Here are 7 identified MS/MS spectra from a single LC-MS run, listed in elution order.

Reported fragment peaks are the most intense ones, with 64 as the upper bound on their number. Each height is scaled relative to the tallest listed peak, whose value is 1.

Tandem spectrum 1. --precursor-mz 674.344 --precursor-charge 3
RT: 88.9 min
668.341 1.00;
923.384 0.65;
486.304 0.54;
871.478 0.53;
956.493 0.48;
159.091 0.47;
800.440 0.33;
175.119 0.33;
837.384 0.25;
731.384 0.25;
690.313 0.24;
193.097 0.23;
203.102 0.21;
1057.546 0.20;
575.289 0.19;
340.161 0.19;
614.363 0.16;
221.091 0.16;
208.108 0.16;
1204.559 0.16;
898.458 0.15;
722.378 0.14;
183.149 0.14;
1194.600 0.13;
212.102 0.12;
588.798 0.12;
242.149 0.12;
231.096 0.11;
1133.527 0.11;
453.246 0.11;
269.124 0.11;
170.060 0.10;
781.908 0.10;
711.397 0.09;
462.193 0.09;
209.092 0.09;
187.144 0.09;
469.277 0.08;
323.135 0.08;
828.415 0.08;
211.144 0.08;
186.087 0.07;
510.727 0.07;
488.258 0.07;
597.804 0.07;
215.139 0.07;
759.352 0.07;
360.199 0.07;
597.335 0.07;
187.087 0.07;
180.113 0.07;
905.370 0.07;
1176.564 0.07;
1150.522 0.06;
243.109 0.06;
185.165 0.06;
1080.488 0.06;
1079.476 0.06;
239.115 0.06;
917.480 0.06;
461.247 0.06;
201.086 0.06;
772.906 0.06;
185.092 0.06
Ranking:
* QPEEDRANPLAWQPLTR - fairly confident
Calculated monoisotopic mass: 2020.0126 Da
Precursor neutral mass: 2020.010 Da
Identified fragments:
668.341 1.00 [precursor-H2O+++];
923.384 0.65 [b(8)-NH3];
486.304 0.54 [y(4)];
871.478 0.53 [y(7)];
956.493 0.48 [none];
159.091 0.47 [immonium W];
800.440 0.33 [y(6)];
175.119 0.33 [y(1)];
837.384 0.25 [none];
731.384 0.25 [none];
690.313 0.24 [none];
193.097 0.23 [none];
203.102 0.21 [none];
1057.546 0.20 [none];
575.289 0.19 [none];
340.161 0.19 [none];
614.363 0.16 [y(5)];
221.091 0.16 [none];
208.108 0.16 [b(2)-H2O];
1204.559 0.16 [b(11)-NH3];
898.458 0.15 [y(15)++];
722.378 0.14 [none];
183.149 0.14 [PL-CO internal];
1194.600 0.13 [none];
212.102 0.12 [NP internal];
588.798 0.12 [none];
242.149 0.12 [none];
231.096 0.11 [none];
1133.527 0.11 [b(10)-NH3];
453.246 0.11 [none];
269.124 0.11 [none];
170.060 0.10 [none];
781.908 0.10 [none];
711.397 0.09 [none];
462.193 0.09 [b(8)-NH3++];
209.092 0.09 [b(2)-NH3];
187.144 0.09 [LT-CO internal];
469.277 0.08 [y(4)-NH3];
323.135 0.08 [none];
828.415 0.08 [none];
211.144 0.08 [PL internal];
186.087 0.07 [AN internal];
510.727 0.07 [b(9)-NH3++];
488.258 0.07 [none];
597.804 0.07 [none];
215.139 0.07 [LT internal];
759.352 0.07 [b(13)-H2O++];
360.199 0.07 [none];
597.335 0.07 [y(5)-NH3];
187.087 0.07 [none];
180.113 0.07 [none];
905.370 0.07 [none];
1176.564 0.07 [none];
1150.522 0.06 [none];
243.109 0.06 [none];
185.165 0.06 [none];
1080.488 0.06 [none];
1079.476 0.06 [none];
239.115 0.06 [none];
917.480 0.06 [none];
461.247 0.06 [none];
201.086 0.06 [none];
772.906 0.06 [none];
185.092 0.06 [none]
Probably co-isolated: TEPNGAIWANQFDNTANR (3+), giving 231.096 b(2), 360.199 y(3), 461.247 y(4), 575.289 y(5), 690.313 y(6), 837.384 y(7), 1150.522 y(10)

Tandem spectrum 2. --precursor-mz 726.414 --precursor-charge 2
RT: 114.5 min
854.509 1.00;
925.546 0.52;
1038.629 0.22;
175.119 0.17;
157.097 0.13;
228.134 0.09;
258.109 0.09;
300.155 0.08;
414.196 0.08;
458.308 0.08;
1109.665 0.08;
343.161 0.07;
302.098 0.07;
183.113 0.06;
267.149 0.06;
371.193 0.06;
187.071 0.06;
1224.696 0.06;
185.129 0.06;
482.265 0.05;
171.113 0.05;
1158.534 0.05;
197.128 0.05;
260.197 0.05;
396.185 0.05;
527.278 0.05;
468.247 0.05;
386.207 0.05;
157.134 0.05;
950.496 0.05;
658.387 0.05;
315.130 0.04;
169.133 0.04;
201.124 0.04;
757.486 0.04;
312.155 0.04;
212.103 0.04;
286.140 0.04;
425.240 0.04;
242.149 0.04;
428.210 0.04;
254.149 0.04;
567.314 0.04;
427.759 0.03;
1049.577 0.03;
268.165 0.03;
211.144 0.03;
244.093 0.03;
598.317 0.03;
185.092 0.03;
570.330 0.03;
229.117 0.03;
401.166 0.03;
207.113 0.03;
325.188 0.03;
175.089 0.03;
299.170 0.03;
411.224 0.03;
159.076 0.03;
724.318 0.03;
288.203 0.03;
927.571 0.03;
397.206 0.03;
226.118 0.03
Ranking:
* GVADALAPVAEAVIR - confident
Calculated monoisotopic mass: 1450.8144 Da
Precursor neutral mass: 1450.813 Da
Identified fragments:
854.509 1.00 [y(8)];
925.546 0.52 [y(9)];
1038.629 0.22 [y(10)];
175.119 0.17 [y(1)];
157.097 0.13 [b(2)];
228.134 0.09 [b(3)];
258.109 0.09 [ADA internal];
300.155 0.08 [DAL internal];
414.196 0.08 [b(5)];
458.308 0.08 [y(4)];
1109.665 0.08 [y(11)];
343.161 0.07 [b(4)];
302.098 0.07 [none];
183.113 0.06 [none];
267.149 0.06 [none];
371.193 0.06 [ADAL internal];
187.071 0.06 [AD internal];
1224.696 0.06 [y(12)];
185.129 0.06 [AL internal];
482.265 0.05 [none];
171.113 0.05 [VA internal];
1158.534 0.05 [none];
197.128 0.05 [PV internal];
260.197 0.05 [none];
396.185 0.05 [b(5)-H2O];
527.278 0.05 [b(6)];
468.247 0.05 [PVAEA internal];
386.207 0.05 [none];
157.134 0.05 [AL-CO internal];
950.496 0.05 [none];
658.387 0.05 [y(6)];
315.130 0.04 [none];
169.133 0.04 [PV-CO internal];
201.124 0.04 [none];
757.486 0.04 [none];
312.155 0.04 [none];
212.103 0.04 [none];
286.140 0.04 [VAD internal];
425.240 0.04 [none];
242.149 0.04 [none];
428.210 0.04 [none];
254.149 0.04 [none];
567.314 0.04 [PVAEAV internal];
427.759 0.03 [y(8)++];
1049.577 0.03 [none];
268.165 0.03 [APV internal];
211.144 0.03 [none];
244.093 0.03 [none];
598.317 0.03 [b(7)];
185.092 0.03 [none];
570.330 0.03 [y(5)-NH3];
229.117 0.03 [none];
401.166 0.03 [none];
207.113 0.03 [none];
325.188 0.03 [none];
175.089 0.03 [none];
299.170 0.03 [none];
411.224 0.03 [none];
159.076 0.03 [AD-CO internal];
724.318 0.03 [none];
288.203 0.03 [y(2)];
927.571 0.03 [none];
397.206 0.03 [PVAE internal];
226.118 0.03 [none]

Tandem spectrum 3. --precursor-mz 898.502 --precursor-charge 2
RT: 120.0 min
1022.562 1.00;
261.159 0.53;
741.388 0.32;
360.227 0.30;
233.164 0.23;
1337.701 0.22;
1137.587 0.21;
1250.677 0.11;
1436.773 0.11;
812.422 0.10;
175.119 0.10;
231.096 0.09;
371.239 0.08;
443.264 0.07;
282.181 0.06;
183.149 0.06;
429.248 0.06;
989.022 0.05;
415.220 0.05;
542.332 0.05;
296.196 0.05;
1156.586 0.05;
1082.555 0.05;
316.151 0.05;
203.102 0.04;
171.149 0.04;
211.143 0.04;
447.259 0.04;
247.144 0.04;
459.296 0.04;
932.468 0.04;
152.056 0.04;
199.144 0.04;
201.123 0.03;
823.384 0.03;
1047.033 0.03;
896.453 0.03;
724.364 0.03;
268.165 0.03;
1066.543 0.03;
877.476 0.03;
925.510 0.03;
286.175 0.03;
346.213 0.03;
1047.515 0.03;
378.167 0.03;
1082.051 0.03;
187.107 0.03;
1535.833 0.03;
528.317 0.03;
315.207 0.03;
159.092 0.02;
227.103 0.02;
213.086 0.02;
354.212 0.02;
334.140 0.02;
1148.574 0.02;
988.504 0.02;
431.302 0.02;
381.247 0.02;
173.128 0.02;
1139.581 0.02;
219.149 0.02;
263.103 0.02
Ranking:
* LFVVSLDPLAPSGEPVR - confident
Calculated monoisotopic mass: 1794.9880 Da
Precursor neutral mass: 1794.989 Da
Identified fragments:
1022.562 1.00 [y(10)];
261.159 0.53 [b(2)];
741.388 0.32 [y(7)];
360.227 0.30 [b(3)];
233.164 0.23 [a(2)];
1337.701 0.22 [y(13)];
1137.587 0.21 [y(11)];
1250.677 0.11 [y(12)];
1436.773 0.11 [y(14)];
812.422 0.10 [y(8)];
175.119 0.10 [y(1)];
231.096 0.09 [none];
371.239 0.08 [y(3)];
443.264 0.07 [none];
282.181 0.06 [PLA internal];
183.149 0.06 [PL-CO internal];
429.248 0.06 [none];
989.022 0.05 [none];
415.220 0.05 [VSLD internal];
542.332 0.05 [none];
296.196 0.05 [none];
1156.586 0.05 [none];
1082.555 0.05 [none];
316.151 0.05 [SLD internal];
203.102 0.04 [none];
171.149 0.04 [VV-CO internal];
211.143 0.04 [PL internal];
447.259 0.04 [none];
247.144 0.04 [FV internal];
459.296 0.04 [b(4)];
932.468 0.04 [none];
152.056 0.04 [none];
199.144 0.04 [VV internal];
201.123 0.03 [SL internal];
823.384 0.03 [none];
1047.033 0.03 [none];
896.453 0.03 [none];
724.364 0.03 [y(7)-NH3];
268.165 0.03 [VVS-H2O internal];
1066.543 0.03 [none];
877.476 0.03 [none];
925.510 0.03 [y(9)];
286.175 0.03 [VVS internal];
346.213 0.03 [FVV internal];
1047.515 0.03 [none];
378.167 0.03 [none];
1082.051 0.03 [none];
187.107 0.03 [VS internal];
1535.833 0.03 [y(15)];
528.317 0.03 [b(5)-H2O];
315.207 0.03 [none];
159.092 0.02 [none];
227.103 0.02 [EP internal];
213.086 0.02 [DP internal];
354.212 0.02 [y(3)-NH3];
334.140 0.02 [none];
1148.574 0.02 [none];
988.504 0.02 [none];
431.302 0.02 [a(4)];
381.247 0.02 [none];
173.128 0.02 [SL-CO internal];
1139.581 0.02 [none];
219.149 0.02 [FV-CO internal];
263.103 0.02 [none]

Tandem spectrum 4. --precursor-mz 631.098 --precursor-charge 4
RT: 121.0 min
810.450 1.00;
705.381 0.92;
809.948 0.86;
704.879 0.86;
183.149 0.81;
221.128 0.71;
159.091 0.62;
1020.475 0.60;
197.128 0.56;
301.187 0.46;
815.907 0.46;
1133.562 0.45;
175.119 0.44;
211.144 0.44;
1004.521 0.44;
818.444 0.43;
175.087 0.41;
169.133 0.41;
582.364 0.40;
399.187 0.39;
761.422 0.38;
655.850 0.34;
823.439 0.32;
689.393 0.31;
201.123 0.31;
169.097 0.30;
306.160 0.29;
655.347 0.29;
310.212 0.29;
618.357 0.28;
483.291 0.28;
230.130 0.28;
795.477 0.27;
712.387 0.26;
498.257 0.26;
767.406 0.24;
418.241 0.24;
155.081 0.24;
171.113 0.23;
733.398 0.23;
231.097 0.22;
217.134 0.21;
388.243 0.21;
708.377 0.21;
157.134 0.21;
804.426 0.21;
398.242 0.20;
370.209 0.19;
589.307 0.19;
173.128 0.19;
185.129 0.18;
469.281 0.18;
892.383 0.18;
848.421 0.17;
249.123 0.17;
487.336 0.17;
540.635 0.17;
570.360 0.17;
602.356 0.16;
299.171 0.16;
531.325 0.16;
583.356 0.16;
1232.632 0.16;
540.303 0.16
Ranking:
* VAIAAGVPVIPATEVLGDDMDAIRK - fairly confident
Calculated monoisotopic mass: 2520.3622 Da
Precursor neutral mass: 2520.363 Da
Identified fragments:
810.450 1.00 [none];
705.381 0.92 [none];
809.948 0.86 [none];
704.879 0.86 [none];
183.149 0.81 [none];
221.128 0.71 [none];
159.091 0.62 [none];
1020.475 0.60 [y(9)];
197.128 0.56 [none];
301.187 0.46 [none];
815.907 0.46 [y(15)++];
1133.562 0.45 [y(10)];
175.119 0.44 [none];
211.144 0.44 [none];
1004.521 0.44 [none];
818.444 0.43 [none];
175.087 0.41 [none];
169.133 0.41 [none];
582.364 0.40 [b(7)];
399.187 0.39 [none];
761.422 0.38 [none];
655.850 0.34 [none];
823.439 0.32 [none];
689.393 0.31 [none];
201.123 0.31 [none];
169.097 0.30 [none];
306.160 0.29 [none];
655.347 0.29 [none];
310.212 0.29 [none];
618.357 0.28 [none];
483.291 0.28 [b(6)];
230.130 0.28 [none];
795.477 0.27 [none];
712.387 0.26 [none];
498.257 0.26 [none];
767.406 0.24 [none];
418.241 0.24 [none];
155.081 0.24 [none];
171.113 0.23 [b(2)];
733.398 0.23 [y(6)];
231.097 0.22 [none];
217.134 0.21 [none];
388.243 0.21 [none];
708.377 0.21 [none];
157.134 0.21 [none];
804.426 0.21 [none];
398.242 0.20 [none];
370.209 0.19 [none];
589.307 0.19 [none];
173.128 0.19 [none];
185.129 0.18 [none];
469.281 0.18 [none];
892.383 0.18 [none];
848.421 0.17 [y(7)];
249.123 0.17 [none];
487.336 0.17 [y(4)];
540.635 0.17 [none];
570.360 0.17 [none];
602.356 0.16 [y(5)];
299.171 0.16 [none];
531.325 0.16 [none];
583.356 0.16 [none];
1232.632 0.16 [y(11)];
540.303 0.16 [none]
Probably co-isolated: VALDQDLADFDASLSGVR (3+), giving 175.119 y(1), 418.241 y(4), 531.325 y(5), 618.357 y(6), 689.393 y(7)

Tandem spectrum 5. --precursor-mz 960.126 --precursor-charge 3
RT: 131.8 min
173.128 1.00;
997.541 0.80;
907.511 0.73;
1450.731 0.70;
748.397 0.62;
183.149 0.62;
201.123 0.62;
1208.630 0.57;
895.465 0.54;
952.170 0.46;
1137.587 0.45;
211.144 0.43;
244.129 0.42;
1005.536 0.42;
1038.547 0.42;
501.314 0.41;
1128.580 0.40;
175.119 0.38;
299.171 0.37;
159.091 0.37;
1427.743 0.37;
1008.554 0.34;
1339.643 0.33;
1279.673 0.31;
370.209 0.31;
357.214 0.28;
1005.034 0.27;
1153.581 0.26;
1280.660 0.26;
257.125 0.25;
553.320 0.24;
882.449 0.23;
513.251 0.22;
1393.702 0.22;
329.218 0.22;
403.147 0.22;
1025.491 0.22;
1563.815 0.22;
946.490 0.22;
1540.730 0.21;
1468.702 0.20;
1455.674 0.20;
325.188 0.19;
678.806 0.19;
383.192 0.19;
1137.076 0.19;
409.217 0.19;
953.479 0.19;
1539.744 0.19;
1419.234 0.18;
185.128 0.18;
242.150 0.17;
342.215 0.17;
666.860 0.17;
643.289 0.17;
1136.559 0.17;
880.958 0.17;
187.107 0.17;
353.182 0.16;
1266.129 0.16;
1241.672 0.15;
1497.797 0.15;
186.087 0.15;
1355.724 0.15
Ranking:
* TVADQDDPVGEVLAEWDMPSGIHIQR - fairly confident
Calculated monoisotopic mass: 2877.3603 Da
Precursor neutral mass: 2877.356 Da
Identified fragments:
173.128 1.00 [a(2)];
997.541 0.80 [none];
907.511 0.73 [y(8)];
1450.731 0.70 [none];
748.397 0.62 [none];
183.149 0.62 [none];
201.123 0.62 [b(2)];
1208.630 0.57 [none];
895.465 0.54 [none];
952.170 0.46 [none];
1137.587 0.45 [none];
211.144 0.43 [none];
244.129 0.42 [none];
1005.536 0.42 [none];
1038.547 0.42 [y(9)];
501.314 0.41 [none];
1128.580 0.40 [none];
175.119 0.38 [y(1)];
299.171 0.37 [none];
159.091 0.37 [immonium W];
1427.743 0.37 [none];
1008.554 0.34 [none];
1339.643 0.33 [b(13)];
1279.673 0.31 [none];
370.209 0.31 [none];
357.214 0.28 [none];
1005.034 0.27 [none];
1153.581 0.26 [y(10)];
1280.660 0.26 [none];
257.125 0.25 [none];
553.320 0.24 [y(4)];
882.449 0.23 [none];
513.251 0.22 [none];
1393.702 0.22 [none];
329.218 0.22 [none];
403.147 0.22 [none];
1025.491 0.22 [none];
1563.815 0.22 [none];
946.490 0.22 [none];
1540.730 0.21 [none];
1468.702 0.20 [y(12)];
1455.674 0.20 [none];
325.188 0.19 [none];
678.806 0.19 [none];
383.192 0.19 [PVGE internal];
1137.076 0.19 [none];
409.217 0.19 [none];
953.479 0.19 [none];
1539.744 0.19 [none];
1419.234 0.18 [none];
185.128 0.18 [none];
242.150 0.17 [none];
342.215 0.17 [none];
666.860 0.17 [none];
643.289 0.17 [none];
1136.559 0.17 [y(10)-NH3];
880.958 0.17 [none];
187.107 0.17 [none];
353.182 0.16 [none];
1266.129 0.16 [none];
1241.672 0.15 [none];
1497.797 0.15 [none];
186.087 0.15 [none];
1355.724 0.15 [none]

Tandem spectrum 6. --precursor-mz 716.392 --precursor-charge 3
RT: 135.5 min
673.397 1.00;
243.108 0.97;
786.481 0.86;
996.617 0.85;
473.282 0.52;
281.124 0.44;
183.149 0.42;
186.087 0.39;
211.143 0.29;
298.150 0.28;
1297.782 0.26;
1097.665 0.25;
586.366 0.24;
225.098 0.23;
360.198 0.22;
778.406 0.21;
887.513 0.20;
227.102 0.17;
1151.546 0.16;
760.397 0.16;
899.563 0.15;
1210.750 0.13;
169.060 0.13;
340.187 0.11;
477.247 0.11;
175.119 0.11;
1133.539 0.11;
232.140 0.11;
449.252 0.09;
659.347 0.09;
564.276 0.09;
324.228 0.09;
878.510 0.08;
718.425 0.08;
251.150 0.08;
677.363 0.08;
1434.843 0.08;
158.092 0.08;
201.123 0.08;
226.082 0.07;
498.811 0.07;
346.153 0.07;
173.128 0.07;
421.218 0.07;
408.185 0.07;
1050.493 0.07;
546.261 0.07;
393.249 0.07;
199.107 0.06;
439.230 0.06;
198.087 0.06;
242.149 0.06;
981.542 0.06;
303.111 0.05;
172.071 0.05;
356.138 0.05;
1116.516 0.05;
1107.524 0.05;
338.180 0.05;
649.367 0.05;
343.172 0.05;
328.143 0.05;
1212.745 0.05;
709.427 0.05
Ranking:
* ANGMPELHSLTPILSILQGR - confident
Calculated monoisotopic mass: 2146.1569 Da
Precursor neutral mass: 2146.154 Da
Identified fragments:
673.397 1.00 [y(6)];
243.108 0.97 [b(3)];
786.481 0.86 [y(7)];
996.617 0.85 [y(9)];
473.282 0.52 [y(4)];
281.124 0.44 [none];
183.149 0.42 [PI-CO internal];
186.087 0.39 [b(2)];
211.143 0.29 [PI internal];
298.150 0.28 [none];
1297.782 0.26 [y(12)];
1097.665 0.25 [y(10)];
586.366 0.24 [y(5)];
225.098 0.23 [b(3)-H2O];
360.198 0.22 [y(3)];
778.406 0.21 [none];
887.513 0.20 [y(16)++];
227.102 0.17 [PE internal];
1151.546 0.16 [b(11)];
760.397 0.16 [none];
899.563 0.15 [y(8)];
1210.750 0.13 [y(11)];
169.060 0.13 [b(2)-NH3];
340.187 0.11 [PEL internal];
477.247 0.11 [PELH internal];
175.119 0.11 [y(1)];
1133.539 0.11 [b(11)-H2O];
232.140 0.11 [y(2)];
449.252 0.09 [none];
659.347 0.09 [none];
564.276 0.09 [PELHS internal];
324.228 0.09 [PIL internal];
878.510 0.08 [y(16)-H2O++];
718.425 0.08 [none];
251.150 0.08 [LH internal];
677.363 0.08 [PELHSL internal];
1434.843 0.08 [y(13)];
158.092 0.08 [a(2)];
201.123 0.08 [SL internal];
226.082 0.07 [b(3)-NH3];
498.811 0.07 [y(9)++];
346.153 0.07 [none];
173.128 0.07 [SL-CO internal];
421.218 0.07 [none];
408.185 0.07 [none];
1050.493 0.07 [b(10)];
546.261 0.07 [none];
393.249 0.07 [none];
199.107 0.06 [TP internal];
439.230 0.06 [HSLT internal];
198.087 0.06 [none];
242.149 0.06 [LQ internal];
981.542 0.06 [y(18)++];
303.111 0.05 [NGM internal];
172.071 0.05 [NG internal];
356.138 0.05 [b(4)-H2O];
1116.516 0.05 [none];
1107.524 0.05 [none];
338.180 0.05 [LHS internal];
649.367 0.05 [none];
343.172 0.05 [y(3)-NH3];
328.143 0.05 [none];
1212.745 0.05 [none];
709.427 0.05 [none]

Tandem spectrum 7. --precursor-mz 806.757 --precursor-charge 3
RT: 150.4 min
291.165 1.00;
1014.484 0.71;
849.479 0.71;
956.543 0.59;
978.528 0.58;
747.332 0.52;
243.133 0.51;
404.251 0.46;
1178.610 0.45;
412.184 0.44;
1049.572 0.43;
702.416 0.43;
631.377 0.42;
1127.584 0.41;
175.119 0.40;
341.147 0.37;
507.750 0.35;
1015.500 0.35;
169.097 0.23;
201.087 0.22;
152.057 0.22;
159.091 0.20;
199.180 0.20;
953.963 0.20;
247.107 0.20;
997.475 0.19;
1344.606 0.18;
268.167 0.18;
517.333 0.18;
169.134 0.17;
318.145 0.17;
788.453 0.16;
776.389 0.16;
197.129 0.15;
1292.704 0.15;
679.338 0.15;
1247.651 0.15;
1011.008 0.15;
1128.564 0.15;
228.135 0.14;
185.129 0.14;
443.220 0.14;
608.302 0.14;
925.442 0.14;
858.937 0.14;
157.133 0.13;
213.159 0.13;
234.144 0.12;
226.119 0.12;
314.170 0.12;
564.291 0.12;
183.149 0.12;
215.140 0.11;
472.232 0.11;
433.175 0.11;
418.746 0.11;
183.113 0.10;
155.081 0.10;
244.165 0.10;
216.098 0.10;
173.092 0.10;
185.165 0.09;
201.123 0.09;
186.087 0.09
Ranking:
* YTAPQDAPVALLEAEFANLLGSK - confident
Calculated monoisotopic mass: 2417.2478 Da
Precursor neutral mass: 2417.249 Da
Identified fragments:
291.165 1.00 [y(3)];
1014.484 0.71 [b(10)];
849.479 0.71 [y(8)];
956.543 0.59 [none];
978.528 0.58 [y(9)];
747.332 0.52 [b(7)];
243.133 0.51 [LE internal];
404.251 0.46 [y(4)];
1178.610 0.45 [y(11)];
412.184 0.44 [APQD internal];
1049.572 0.43 [y(10)];
702.416 0.43 [y(7)];
631.377 0.42 [y(6)];
1127.584 0.41 [b(11)];
175.119 0.40 [none];
341.147 0.37 [PQD internal];
507.750 0.35 [none];
1015.500 0.35 [none];
169.097 0.23 [AP internal];
201.087 0.22 [EA internal];
152.057 0.22 [none];
159.091 0.20 [none];
199.180 0.20 [none];
953.963 0.20 [none];
247.107 0.20 [b(2)-H2O];
997.475 0.19 [b(10)-NH3];
1344.606 0.18 [none];
268.167 0.18 [APV internal];
517.333 0.18 [y(5)];
169.134 0.17 [PV-CO internal];
318.145 0.17 [b(3)-H2O];
788.453 0.16 [none];
776.389 0.16 [none];
197.129 0.15 [PV internal];
1292.704 0.15 [none];
679.338 0.15 [none];
1247.651 0.15 [none];
1011.008 0.15 [none];
1128.564 0.15 [none];
228.135 0.14 [NL internal];
185.129 0.14 [AL internal];
443.220 0.14 [none];
608.302 0.14 [PQDAPV internal];
925.442 0.14 [b(9)-H2O];
858.937 0.14 [none];
157.133 0.13 [AL-CO internal];
213.159 0.13 [none];
234.144 0.12 [y(2)];
226.119 0.12 [PQ internal];
314.170 0.12 [LEA internal];
564.291 0.12 [none];
183.149 0.12 [none];
215.140 0.11 [LE-CO internal];
472.232 0.11 [none];
433.175 0.11 [none];
418.746 0.11 [none];
183.113 0.10 [none];
155.081 0.10 [TA-H2O internal];
244.165 0.10 [none];
216.098 0.10 [none];
173.092 0.10 [TA internal];
185.165 0.09 [none];
201.123 0.09 [none];
186.087 0.09 [AN internal]

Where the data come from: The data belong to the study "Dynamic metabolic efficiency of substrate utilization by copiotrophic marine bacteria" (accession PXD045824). Species in the dataset: Alteromonas macleodii and Ruegeria pomeroyi DSS-3. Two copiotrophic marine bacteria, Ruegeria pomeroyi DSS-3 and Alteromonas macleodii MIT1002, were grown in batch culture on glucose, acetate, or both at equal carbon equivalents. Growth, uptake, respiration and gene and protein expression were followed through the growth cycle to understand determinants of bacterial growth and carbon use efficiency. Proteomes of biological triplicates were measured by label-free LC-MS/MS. Conditions of this sample: strain: DSS-3; material: cells; medium: glucose + acetate. Cleaved with trypsin. The peptides were measured on Orbitrap Fusion.